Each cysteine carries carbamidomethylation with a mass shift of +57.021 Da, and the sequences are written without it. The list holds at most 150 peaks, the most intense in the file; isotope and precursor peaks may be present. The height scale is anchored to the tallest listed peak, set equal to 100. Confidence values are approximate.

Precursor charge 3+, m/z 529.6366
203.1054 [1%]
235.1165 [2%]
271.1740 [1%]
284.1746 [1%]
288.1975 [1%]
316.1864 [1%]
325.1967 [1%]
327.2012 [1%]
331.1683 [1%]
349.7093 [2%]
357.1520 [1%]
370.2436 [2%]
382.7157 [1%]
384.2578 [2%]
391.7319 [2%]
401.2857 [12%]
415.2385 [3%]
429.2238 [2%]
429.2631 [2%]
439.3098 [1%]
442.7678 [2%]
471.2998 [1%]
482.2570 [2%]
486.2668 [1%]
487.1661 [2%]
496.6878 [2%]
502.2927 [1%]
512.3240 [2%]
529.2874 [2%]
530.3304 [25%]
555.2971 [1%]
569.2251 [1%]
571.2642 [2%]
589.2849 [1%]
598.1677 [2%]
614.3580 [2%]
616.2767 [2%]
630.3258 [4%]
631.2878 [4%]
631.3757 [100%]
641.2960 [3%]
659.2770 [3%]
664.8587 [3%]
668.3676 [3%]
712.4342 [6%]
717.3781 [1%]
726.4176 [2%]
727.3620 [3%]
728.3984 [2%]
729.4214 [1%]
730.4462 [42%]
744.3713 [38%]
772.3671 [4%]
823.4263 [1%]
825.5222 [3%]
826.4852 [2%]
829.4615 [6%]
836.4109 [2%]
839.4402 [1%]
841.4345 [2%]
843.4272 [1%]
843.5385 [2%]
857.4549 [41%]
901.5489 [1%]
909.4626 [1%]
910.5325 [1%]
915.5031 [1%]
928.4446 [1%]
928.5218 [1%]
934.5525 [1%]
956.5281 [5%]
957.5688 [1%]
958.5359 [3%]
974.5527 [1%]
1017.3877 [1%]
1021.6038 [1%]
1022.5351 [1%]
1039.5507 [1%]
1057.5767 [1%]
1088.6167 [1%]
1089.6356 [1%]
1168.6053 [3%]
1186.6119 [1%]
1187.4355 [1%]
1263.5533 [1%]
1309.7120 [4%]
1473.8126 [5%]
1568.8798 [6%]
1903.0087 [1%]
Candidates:
1. LKQEMGGIVTELIR (99%)
Modifications: none
Matched intensity: 70%
Bond coverage: 10 of 13
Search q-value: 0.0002
Protein: CD82 antigen (CD82, P27701)
Organism: Homo sapiens
Explained peaks:
271.1740,y2-NH3
288.1975,y2
316.1864,y5^2
327.2012,int(GGIV)
370.2436,b3
384.2578,y3-NH3
401.2857,y3
429.2238,b8^2
482.2570,b4-NH3
512.3240,y4-H2O
614.3580,y5-NH3
630.3258,b5
631.3757,y5
712.4342,y6-H2O
728.3984,y13-H2O^2
730.4462,y6
744.3713,b7
825.5222,y7-H2O
829.4615,a8
839.4402,b8-H2O
843.5385,y7
857.4549,b8
928.5218,a9
956.5281,b9
957.5688,y9
1039.5507,b10-H2O
1057.5767,b10
1088.6167,y10
1168.6053,b11-H2O
1186.6119,b11
1473.8126,y13

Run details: Organism(s): Homo sapiens. The protein sample was treated with trypsin for digestion. The data come from timsTOF Pro. Multiply charged fragments may be listed at their singly charged m/z, since the data were charge-deconvoluted.